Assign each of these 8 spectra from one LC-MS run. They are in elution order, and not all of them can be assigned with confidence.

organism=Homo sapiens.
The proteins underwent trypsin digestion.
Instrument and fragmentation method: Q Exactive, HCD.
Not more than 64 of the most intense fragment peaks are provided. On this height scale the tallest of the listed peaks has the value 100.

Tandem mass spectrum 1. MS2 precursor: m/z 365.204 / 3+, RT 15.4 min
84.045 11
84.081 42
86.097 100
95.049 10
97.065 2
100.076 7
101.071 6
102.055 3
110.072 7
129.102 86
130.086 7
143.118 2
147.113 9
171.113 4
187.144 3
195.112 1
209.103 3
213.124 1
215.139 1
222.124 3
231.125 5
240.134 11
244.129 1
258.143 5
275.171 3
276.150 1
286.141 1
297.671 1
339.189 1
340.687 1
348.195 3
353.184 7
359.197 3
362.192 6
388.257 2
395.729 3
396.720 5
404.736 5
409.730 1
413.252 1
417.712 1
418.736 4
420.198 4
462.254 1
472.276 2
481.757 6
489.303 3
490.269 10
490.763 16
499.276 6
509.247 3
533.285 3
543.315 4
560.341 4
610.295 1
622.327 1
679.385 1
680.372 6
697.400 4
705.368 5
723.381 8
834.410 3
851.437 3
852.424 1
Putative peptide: LGDKHATLQ(-17.03)K [75%]; alternatively another sequence or form [25%]
Ions assigned:
mz,ion
84.081,imm(K-NH3)
86.097,imm(L/I)
110.072,imm(H)
129.102,y1-H2O+
130.086,y1-NH3+
143.118,a2+
147.113,y1+
171.113,b2+
187.144,int(TL-CO)
209.103,int(HA)
215.139,int(TL)
240.134,y2-H2O+
244.129,int(DK)
258.143,y2+
276.150,b5++
286.141,b3+
340.687,y6++
353.184,b7-H2O++
359.197,precursor-H2O+++
362.192,b7++
395.729,y7-H2O++
404.736,y7++
409.730,b8-H2O++
418.736,b8++
462.254,y8++
472.276,y4+
481.757,y9-H2O++
490.763,y9++
533.285,b5-H2O+
543.315,y5+
622.327,b6+
680.372,y6+
705.368,b7-H2O+
723.381,b7+

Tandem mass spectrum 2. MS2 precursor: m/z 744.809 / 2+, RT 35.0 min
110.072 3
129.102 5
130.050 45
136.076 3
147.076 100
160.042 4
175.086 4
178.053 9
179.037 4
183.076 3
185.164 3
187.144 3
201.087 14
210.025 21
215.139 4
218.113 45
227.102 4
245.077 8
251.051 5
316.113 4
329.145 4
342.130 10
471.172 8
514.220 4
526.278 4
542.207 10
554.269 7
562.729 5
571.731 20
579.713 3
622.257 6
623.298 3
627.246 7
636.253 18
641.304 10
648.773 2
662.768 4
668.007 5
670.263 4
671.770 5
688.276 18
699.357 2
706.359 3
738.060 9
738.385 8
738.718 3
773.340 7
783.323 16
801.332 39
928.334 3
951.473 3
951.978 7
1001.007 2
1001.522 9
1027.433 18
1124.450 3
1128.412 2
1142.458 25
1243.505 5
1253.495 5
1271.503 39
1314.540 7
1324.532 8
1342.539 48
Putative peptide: LTW(+15.99)HSC(+57.02)PEDEAQ [40%]; alternatively LTWH(+15.99)SC(+57.02)PEDEAQ [35%]; alternatively another sequence or form [25%]
Ions assigned (best match):
mz,ion
110.072,imm(H)
130.050,y1-NH3+
147.076,y1+
187.144,a2+
201.087,y2-NH3+
215.139,b2+
218.113,y2+
227.102,int(PE)
245.077,int(ED)
316.113,int(DEA)
329.145,y3-H2O+
342.130,int(PED)
471.172,int(PEDE)
514.220,b8++
526.278,a4+
542.207,int(PEDEA)
554.269,b4+
562.729,b9-H2O++
571.731,b9++
623.298,b5-H2O+
627.246,b10-H2O++
636.253,b10++
641.304,b5+
662.768,b11-H2O++
670.263,y6-H2O+
671.770,b11++
688.276,y6+
773.340,a6+
783.323,b6-H2O+
801.332,b6+
1027.433,b8+
1124.450,b9-H2O+
1142.458,b9+
1243.505,a10+
1253.495,b10-H2O+
1271.503,b10+
1314.540,a11+
1324.532,b11-H2O+
1342.539,b11+

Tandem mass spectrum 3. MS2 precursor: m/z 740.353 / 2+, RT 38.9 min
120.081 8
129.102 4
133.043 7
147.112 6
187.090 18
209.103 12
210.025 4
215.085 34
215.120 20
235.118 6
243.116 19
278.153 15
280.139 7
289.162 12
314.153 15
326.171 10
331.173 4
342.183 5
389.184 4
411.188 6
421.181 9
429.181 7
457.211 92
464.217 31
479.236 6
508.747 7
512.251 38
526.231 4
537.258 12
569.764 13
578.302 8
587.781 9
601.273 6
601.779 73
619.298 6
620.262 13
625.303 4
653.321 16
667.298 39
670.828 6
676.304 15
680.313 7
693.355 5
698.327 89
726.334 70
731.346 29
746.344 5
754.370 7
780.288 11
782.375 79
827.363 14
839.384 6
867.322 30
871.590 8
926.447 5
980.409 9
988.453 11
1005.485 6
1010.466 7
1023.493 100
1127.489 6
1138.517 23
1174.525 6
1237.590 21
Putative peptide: none found

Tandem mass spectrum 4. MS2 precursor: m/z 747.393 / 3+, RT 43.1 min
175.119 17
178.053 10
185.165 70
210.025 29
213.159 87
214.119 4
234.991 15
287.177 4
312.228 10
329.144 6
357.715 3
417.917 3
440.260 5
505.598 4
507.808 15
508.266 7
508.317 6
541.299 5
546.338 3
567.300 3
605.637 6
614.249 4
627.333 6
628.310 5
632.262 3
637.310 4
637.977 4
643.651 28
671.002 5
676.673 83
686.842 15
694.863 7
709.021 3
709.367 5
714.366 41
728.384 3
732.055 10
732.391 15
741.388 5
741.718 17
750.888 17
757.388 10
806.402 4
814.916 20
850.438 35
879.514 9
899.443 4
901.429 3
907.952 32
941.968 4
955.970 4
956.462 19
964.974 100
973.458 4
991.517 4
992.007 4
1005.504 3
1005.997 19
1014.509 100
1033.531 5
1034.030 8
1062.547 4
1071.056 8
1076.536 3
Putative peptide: VLVNDAQKVT(+27.99)EGQQERLER [85%]; alternatively another sequence or form [15%]
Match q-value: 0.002
Protein match: Transcription intermediary factor 1-beta (TRIM28, Q13263)
Protein positions: 312-330
Order not shown by the fragments: T10-E11, G12-E15, R16-E18
Ions assigned:
mz,ion
175.119,y1+
185.165,a2+
213.159,b2+
214.119,int(VN)
287.177,y4++
312.228,b3+
329.144,int(VND)
508.266,y8++
541.299,b5+
628.310,y10-H2O++
637.310,y10++
643.651,y16+++
676.673,y17+++
686.842,y11++
714.366,y18+++
741.388,precursor-H2O+++
741.718,precursor-NH3+++
750.888,y12++
806.402,y13-NH3++
814.916,y13++
850.438,y14++
899.443,y15-NH3++
907.952,y15++
955.970,y16-H2O++
956.462,y16-NH3++
964.974,y16++
1005.504,y17-H2O++
1005.997,y17-NH3++
1014.509,y17++
1033.531,b18++
1034.030,b18++ isotope
1071.056,y18++

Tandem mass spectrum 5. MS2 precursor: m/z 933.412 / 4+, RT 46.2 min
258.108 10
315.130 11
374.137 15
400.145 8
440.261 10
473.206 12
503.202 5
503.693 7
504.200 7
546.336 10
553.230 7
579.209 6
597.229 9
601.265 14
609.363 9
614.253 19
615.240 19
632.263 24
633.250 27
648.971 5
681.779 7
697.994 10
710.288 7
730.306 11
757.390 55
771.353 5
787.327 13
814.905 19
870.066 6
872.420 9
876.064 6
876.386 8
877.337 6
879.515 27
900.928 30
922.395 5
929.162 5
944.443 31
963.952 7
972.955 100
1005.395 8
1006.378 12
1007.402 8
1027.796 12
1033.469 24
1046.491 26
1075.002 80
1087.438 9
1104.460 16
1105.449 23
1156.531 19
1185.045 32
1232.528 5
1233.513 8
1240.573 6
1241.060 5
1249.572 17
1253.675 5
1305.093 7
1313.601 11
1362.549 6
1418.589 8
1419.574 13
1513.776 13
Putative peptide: Q(+0.98)GSGSSQPM(+15.99)EVQEGYGFGSGDDPYSSAEPHVSGVKR [25%]; alternatively QGSGSSQ(+0.98)PM(+15.99)EVQEGYGFGSGDDPYSSAEPHVSGVKR [20%]; alternatively QGSGSSQPM(+15.99)EVQEGYGFGSGDDPYSSAEPHVSGVKR with an M+1 precursor [15%]; alternatively QGSGSSQPM(+15.99)EVQ(+0.98)EGYGFGSGDDPYSSAEPHVSGVKR [10%]; alternatively another sequence or form [30%]
Ions assigned (best match):
mz,ion
258.108,int(QE)
315.130,int(QEG)
374.137,int(PM(+15.99)E)
400.145,b5-H2O+
440.261,y8++
473.206,int(PM(+15.99)EV)
546.336,y5+
601.265,int(PM(+15.99)EVQ)
615.240,b7-H2O+
633.250,b7+
648.971,y19+++
697.994,y20+++
730.306,b8+
757.390,y14++
771.353,y22+++
814.905,y15++
872.420,y16++
876.064,y25+++
877.337,b9+
879.515,y8+
900.928,y17++
929.162,precursor-NH3++++
944.443,y18++
963.952,y19-H2O++
972.955,y19++
1006.378,b10+
1033.469,y29+++
1046.491,y20++
1075.002,y21++
1087.438,b11-H2O+
1105.449,b11+
1156.531,y22++
1185.045,y23++
1233.513,b12+
1240.573,y24-H2O++
1241.060,y24-NH3++
1249.572,y24++
1305.093,y25-NH3++
1313.601,y25++
1362.549,b13+
1419.574,b14+
1513.776,y14+

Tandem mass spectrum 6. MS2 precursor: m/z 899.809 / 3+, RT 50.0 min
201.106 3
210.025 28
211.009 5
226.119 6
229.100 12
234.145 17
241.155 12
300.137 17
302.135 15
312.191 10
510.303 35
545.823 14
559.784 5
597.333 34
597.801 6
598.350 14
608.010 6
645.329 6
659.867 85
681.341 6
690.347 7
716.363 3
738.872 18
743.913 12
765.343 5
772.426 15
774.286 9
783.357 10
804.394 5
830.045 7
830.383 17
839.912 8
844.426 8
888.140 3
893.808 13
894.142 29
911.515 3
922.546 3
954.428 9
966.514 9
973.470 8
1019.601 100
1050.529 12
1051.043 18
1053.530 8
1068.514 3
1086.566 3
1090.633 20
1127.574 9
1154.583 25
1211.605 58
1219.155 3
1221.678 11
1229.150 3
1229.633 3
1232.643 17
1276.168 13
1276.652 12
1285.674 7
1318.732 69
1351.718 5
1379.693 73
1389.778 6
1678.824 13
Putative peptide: (+27.99)-IVAERPGTNSTGPAPMAPPRAPGPLSK [75%]; alternatively another sequence or form [25%]
Ions assigned:
mz,ion
201.106,int(PM-CO)
226.119,int(GPA)
229.100,int(PM)
234.145,y2+
241.155,b2+
300.137,int(APM)
312.191,b3+
510.303,y10++
545.823,y11++
597.333,b5+
597.801,b12-NH3++
598.350,y6+
659.867,y13++
681.341,b14-H2O++
690.347,b14++
738.872,b15++
743.913,y15++
772.426,y16++
804.394,b16++
839.912,b17++
893.808,precursor-H2O+++
894.142,precursor-NH3+++
922.546,y9+
966.514,b9+
1019.601,y10+
1050.529,b21++
1051.043,y22++
1053.530,b10+
1090.633,y11+
1127.574,b23++
1154.583,b11+
1211.605,b12+
1221.678,y12+
1229.150,y25++
1232.643,b25++
1276.168,b26++
1318.732,y13+
1379.693,b14+
1389.778,y14+
1678.824,b17+

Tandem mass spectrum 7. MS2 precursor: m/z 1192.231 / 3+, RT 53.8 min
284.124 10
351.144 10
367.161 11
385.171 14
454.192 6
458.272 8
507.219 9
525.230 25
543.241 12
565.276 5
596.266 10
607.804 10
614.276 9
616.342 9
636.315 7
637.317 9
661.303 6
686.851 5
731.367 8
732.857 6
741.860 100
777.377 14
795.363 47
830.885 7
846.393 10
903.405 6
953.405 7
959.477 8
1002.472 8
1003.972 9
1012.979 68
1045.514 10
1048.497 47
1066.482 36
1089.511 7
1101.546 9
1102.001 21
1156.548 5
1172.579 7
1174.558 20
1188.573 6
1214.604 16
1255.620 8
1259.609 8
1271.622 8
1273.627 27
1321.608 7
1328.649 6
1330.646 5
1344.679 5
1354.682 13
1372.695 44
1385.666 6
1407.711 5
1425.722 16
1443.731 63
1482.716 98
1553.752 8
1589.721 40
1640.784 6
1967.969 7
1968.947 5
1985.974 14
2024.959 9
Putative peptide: no peptide assigned

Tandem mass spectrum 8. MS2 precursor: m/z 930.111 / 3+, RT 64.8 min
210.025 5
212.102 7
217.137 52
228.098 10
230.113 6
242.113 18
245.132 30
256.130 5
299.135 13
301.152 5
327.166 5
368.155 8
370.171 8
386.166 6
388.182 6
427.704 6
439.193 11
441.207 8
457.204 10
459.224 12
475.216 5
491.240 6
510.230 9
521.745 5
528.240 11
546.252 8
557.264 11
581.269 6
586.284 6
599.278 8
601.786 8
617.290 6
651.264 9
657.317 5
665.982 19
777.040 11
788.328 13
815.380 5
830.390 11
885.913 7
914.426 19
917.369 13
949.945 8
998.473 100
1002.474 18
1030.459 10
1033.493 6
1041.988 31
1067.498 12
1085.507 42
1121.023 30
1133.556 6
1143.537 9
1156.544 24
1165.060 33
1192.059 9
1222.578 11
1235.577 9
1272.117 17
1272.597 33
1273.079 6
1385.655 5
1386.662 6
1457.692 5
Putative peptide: MIVDPVEPHGEM(+15.99)KFQWDLNAWTK with an M+1 precursor [25%]; alternatively another sequence or form [75%]
Ions assigned:
mz,ion
217.137,a2+
245.132,b2+
459.224,b4+
815.380,y20+++
830.390,y7-NH3+
1002.474,y16++
1033.493,y8+
1143.537,y9-H2O+
1156.544,y19-NH3++
1165.060,y19++
1222.578,y20++
1272.117,y21++